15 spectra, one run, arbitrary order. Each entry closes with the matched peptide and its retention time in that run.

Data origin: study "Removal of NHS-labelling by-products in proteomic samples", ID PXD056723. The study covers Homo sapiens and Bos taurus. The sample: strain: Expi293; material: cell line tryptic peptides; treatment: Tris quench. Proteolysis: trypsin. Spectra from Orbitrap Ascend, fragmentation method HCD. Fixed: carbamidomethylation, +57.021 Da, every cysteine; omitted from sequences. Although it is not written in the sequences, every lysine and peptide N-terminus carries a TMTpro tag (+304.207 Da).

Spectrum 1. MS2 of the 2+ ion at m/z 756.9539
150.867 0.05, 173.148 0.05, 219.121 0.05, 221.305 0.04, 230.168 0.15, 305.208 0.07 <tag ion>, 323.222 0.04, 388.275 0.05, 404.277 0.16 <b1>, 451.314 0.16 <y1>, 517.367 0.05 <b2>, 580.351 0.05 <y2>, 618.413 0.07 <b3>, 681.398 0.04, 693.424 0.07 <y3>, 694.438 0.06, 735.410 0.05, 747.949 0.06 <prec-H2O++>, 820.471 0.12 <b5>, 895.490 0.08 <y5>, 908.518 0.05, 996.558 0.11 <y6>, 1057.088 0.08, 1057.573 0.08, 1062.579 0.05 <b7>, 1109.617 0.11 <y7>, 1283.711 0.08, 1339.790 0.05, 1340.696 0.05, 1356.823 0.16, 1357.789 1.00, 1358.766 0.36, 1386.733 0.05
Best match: VLTSDIEK (confident, 99%)
Eluted at 53.0 min

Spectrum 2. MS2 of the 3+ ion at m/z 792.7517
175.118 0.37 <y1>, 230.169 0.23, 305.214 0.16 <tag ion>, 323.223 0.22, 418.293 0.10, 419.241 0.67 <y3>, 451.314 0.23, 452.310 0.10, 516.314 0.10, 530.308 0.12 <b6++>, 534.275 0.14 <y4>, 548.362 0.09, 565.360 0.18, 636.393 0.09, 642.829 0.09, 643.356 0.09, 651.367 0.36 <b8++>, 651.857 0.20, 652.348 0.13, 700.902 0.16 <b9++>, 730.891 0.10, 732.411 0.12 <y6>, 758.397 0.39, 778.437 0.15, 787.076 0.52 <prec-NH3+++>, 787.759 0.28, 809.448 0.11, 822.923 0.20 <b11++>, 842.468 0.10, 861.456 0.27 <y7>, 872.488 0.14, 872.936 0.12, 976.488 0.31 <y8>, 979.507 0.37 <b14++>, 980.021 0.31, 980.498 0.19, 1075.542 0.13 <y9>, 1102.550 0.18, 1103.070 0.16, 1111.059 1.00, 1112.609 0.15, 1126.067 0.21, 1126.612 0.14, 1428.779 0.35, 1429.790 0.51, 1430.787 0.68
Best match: RLQQTQNQVDEVVDIMR (confident, 99%)
Eluted at 59.7 min

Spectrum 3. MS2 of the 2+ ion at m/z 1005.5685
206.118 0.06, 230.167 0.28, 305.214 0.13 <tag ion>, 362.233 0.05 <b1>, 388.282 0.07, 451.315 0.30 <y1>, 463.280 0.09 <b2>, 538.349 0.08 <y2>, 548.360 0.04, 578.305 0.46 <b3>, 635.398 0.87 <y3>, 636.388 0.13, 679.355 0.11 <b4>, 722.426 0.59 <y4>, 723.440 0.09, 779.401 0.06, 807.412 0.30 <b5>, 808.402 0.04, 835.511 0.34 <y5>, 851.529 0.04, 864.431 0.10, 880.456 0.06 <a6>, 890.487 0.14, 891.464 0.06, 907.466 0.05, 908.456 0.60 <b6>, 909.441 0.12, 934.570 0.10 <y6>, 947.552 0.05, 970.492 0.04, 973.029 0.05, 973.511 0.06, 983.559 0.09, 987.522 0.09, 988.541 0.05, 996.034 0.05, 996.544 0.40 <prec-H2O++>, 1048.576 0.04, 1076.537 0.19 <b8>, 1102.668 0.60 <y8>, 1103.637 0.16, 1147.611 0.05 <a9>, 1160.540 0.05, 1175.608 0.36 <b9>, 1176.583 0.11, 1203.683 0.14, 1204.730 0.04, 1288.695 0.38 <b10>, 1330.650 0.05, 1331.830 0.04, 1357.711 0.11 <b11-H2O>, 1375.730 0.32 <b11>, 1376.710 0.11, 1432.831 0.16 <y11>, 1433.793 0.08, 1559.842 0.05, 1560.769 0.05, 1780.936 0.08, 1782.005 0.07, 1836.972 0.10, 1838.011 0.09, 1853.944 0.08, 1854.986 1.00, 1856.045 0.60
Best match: GTDTQTPAVLSPSK (confident, 99%)
Eluted at 46.6 min

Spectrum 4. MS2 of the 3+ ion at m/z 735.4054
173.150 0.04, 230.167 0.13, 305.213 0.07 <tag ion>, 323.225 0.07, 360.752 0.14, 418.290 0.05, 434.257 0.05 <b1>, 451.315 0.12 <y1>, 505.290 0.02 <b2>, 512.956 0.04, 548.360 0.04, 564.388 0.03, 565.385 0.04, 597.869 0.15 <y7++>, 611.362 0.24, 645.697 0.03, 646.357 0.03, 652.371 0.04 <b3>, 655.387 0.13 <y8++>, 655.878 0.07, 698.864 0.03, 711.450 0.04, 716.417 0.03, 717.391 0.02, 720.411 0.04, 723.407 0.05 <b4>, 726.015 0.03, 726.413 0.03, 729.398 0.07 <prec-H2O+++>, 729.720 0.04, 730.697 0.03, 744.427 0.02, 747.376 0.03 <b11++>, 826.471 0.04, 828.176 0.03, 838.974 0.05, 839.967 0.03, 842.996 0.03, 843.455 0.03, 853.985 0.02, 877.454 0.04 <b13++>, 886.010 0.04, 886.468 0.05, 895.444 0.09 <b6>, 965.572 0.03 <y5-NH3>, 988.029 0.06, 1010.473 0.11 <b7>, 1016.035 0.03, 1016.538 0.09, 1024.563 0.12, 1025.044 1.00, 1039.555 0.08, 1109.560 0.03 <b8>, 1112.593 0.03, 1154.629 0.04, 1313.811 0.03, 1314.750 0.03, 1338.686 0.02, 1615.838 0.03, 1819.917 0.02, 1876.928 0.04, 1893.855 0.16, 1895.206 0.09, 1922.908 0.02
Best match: EAFAGDDVIRDFLK (confident, 99%)
Eluted at 78.0 min

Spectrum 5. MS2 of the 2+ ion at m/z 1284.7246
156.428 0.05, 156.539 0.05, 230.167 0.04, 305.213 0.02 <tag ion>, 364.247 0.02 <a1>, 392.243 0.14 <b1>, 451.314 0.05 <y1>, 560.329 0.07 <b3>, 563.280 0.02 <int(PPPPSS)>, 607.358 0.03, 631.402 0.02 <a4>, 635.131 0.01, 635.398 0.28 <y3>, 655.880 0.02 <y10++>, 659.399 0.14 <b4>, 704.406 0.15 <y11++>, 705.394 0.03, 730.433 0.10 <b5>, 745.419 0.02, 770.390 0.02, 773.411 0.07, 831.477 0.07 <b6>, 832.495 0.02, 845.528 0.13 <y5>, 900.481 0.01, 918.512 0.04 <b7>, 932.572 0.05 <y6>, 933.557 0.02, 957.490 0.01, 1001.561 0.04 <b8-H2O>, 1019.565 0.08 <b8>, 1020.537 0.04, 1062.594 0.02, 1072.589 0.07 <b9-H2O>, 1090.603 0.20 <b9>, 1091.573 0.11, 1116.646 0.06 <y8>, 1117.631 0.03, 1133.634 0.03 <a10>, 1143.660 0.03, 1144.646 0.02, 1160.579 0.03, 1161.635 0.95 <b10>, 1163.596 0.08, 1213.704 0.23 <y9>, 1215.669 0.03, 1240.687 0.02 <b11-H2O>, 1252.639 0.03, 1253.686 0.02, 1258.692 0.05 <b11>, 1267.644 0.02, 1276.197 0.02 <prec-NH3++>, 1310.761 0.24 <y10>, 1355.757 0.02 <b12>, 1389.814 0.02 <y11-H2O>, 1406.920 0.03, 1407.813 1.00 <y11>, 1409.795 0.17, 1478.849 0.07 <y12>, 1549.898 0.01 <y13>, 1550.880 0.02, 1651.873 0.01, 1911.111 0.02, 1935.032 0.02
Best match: SPAVATSTAAPPPPSSPLPSK (confident, 99%)
Eluted at 50.8 min

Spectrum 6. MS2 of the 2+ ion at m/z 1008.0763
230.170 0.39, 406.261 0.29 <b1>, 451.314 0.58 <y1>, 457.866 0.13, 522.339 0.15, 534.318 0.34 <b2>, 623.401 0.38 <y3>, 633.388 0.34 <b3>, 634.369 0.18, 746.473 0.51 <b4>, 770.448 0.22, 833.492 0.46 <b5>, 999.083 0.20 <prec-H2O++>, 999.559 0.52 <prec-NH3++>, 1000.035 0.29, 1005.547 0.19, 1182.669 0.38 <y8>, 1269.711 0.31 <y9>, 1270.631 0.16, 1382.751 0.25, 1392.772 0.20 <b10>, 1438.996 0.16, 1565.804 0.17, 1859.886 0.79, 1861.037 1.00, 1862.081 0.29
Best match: TQVLSPDSLFTAK (confident, 99%)
Eluted at 71.0 min

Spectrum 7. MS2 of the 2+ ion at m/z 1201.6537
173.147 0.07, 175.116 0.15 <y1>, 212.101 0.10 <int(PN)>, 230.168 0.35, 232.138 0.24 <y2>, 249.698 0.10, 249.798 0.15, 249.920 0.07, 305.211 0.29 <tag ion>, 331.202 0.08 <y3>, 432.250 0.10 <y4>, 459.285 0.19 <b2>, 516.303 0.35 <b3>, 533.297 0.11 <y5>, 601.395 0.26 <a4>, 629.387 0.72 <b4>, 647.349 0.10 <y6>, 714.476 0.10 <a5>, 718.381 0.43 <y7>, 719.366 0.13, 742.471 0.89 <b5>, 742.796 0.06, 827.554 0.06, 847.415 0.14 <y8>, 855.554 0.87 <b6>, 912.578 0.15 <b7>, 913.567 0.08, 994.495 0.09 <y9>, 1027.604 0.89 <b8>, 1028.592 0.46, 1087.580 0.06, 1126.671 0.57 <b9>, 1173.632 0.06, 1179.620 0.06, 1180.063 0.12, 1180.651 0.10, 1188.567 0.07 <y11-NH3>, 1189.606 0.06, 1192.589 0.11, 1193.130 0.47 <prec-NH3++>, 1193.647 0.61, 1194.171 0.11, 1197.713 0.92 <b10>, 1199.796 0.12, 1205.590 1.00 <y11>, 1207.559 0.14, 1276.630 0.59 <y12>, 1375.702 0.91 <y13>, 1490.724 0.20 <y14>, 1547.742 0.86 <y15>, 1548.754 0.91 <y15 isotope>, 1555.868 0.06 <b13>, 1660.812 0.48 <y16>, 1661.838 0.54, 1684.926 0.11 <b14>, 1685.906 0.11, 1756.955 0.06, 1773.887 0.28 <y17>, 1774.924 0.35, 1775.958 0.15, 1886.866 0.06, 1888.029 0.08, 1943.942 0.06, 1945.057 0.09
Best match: PGGLLLGDVAPNFEANTTVGR (fairly confident, 90%)
Eluted at 76.4 min

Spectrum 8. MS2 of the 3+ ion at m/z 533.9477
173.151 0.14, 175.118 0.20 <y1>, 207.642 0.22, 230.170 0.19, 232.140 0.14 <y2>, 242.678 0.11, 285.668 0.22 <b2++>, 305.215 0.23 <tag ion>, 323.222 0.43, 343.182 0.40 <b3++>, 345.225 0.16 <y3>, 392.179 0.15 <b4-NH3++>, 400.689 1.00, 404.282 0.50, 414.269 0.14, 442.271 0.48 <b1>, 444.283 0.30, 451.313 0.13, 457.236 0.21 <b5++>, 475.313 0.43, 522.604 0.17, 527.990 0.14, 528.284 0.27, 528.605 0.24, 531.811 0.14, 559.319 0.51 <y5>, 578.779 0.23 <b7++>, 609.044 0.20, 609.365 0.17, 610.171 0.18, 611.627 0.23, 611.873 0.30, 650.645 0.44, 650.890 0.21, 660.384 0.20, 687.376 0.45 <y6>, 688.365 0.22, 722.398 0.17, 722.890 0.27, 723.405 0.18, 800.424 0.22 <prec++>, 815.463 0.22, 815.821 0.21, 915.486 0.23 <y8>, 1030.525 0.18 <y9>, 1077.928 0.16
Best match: HQDDLQDVIGR (confident, 99%)
Eluted at 42.1 min

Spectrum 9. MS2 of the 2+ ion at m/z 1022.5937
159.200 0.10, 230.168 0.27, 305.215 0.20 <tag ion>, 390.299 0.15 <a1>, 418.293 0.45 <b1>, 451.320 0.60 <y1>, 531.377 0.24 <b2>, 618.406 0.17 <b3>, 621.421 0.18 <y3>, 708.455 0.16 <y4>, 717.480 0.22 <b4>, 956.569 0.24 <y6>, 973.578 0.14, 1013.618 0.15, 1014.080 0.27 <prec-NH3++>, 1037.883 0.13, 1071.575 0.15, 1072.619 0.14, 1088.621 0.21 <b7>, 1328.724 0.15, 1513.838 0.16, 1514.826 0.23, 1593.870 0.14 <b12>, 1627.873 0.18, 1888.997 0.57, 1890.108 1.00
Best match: LLSVQQDFTSGLK (confident, 99%)
Eluted at 74.0 min

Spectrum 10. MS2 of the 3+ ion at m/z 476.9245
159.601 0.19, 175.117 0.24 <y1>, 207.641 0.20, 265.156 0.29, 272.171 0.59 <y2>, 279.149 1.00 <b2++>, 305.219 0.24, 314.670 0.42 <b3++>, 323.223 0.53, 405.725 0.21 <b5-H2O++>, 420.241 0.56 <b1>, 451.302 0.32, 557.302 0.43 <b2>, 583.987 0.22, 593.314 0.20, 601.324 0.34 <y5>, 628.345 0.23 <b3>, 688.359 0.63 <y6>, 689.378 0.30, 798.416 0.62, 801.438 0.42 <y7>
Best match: DHAISLSEPR (confident, 99%)
Eluted at 36.2 min

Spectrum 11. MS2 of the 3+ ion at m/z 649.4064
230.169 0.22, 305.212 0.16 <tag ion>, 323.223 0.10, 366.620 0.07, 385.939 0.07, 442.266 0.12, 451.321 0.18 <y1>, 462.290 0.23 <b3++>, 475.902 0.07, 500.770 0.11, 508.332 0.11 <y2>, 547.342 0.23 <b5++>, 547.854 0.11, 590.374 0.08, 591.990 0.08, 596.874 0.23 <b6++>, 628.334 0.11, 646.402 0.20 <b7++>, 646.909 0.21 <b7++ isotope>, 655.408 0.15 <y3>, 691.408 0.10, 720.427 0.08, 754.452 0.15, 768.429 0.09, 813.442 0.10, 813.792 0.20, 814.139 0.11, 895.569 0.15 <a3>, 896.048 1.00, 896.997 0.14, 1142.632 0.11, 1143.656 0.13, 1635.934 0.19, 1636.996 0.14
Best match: AKDGLVVFGK (confident, 99%)
Eluted at 58.9 min

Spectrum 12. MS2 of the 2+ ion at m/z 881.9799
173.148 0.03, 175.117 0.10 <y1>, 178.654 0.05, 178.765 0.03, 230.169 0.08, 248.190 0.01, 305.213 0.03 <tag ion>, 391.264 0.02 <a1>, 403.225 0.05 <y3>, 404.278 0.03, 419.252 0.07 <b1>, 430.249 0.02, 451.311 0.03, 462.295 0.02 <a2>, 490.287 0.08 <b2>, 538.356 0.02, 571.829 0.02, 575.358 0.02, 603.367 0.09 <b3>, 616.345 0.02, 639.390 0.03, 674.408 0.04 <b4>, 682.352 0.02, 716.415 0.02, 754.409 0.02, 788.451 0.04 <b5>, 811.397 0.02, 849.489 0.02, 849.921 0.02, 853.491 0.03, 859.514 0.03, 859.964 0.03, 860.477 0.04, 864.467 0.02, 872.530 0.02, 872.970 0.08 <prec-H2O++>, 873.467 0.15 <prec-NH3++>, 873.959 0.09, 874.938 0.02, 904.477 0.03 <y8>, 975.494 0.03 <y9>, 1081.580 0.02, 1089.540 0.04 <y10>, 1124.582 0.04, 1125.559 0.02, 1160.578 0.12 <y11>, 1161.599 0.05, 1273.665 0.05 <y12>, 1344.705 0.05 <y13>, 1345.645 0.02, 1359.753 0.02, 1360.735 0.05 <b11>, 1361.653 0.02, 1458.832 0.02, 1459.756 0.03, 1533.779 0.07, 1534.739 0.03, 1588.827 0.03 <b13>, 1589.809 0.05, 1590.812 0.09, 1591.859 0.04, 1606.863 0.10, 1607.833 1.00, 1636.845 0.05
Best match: NAIANASTLAEVER (confident, 99%)
Eluted at 51.7 min

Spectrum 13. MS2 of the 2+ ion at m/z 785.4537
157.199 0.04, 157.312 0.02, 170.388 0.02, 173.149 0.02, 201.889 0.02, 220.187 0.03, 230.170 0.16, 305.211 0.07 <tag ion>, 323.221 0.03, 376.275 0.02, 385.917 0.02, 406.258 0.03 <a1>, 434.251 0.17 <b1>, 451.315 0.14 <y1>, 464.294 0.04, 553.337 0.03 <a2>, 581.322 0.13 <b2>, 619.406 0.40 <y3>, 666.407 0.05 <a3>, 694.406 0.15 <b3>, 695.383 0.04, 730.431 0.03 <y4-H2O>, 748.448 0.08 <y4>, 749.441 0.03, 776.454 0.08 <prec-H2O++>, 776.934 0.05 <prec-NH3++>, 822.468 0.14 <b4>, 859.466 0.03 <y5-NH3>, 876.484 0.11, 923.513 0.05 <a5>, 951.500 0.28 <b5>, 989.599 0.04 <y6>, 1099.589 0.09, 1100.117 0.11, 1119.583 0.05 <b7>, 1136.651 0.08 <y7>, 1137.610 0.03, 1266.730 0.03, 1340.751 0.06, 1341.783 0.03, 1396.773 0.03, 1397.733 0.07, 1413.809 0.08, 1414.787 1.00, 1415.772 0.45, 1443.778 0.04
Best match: EFIQEPAK (confident, 99%)
Eluted at 48.7 min

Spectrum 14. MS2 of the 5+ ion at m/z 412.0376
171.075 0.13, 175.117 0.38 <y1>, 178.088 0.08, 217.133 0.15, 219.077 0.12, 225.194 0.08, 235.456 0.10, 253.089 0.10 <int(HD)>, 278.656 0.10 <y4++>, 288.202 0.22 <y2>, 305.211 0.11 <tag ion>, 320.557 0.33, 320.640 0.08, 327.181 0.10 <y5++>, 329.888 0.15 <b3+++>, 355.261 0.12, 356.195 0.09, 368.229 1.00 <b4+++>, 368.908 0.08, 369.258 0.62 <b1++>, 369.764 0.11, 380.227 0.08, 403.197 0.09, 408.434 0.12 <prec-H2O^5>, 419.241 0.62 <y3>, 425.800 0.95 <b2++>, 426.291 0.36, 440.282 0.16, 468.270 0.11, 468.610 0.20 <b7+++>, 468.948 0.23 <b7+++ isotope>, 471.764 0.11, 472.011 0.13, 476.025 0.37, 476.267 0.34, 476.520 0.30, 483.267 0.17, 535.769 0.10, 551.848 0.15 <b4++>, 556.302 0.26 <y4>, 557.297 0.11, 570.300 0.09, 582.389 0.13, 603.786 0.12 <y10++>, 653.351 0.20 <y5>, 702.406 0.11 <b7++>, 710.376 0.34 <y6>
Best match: KLHDMLGPHMLR (confident, 99%)
Eluted at 48.1 min

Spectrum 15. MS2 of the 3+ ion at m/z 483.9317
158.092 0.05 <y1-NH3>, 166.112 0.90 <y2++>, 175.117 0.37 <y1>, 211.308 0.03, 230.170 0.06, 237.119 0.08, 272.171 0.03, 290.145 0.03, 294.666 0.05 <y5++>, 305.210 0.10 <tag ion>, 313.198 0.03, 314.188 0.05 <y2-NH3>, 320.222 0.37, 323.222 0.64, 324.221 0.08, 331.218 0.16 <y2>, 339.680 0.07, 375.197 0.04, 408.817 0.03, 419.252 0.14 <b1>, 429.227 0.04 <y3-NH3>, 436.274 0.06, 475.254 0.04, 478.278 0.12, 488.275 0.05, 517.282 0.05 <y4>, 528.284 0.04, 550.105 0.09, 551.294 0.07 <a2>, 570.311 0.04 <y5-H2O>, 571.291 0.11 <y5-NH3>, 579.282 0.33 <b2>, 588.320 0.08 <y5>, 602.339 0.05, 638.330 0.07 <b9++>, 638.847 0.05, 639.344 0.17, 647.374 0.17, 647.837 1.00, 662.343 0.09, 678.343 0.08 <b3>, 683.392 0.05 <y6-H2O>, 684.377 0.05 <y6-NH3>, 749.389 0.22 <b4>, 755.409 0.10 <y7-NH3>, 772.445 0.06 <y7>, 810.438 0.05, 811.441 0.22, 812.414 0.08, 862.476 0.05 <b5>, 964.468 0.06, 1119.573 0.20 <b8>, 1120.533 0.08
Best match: NCVAIAADRR (confident, 99%)
Eluted at 30.8 min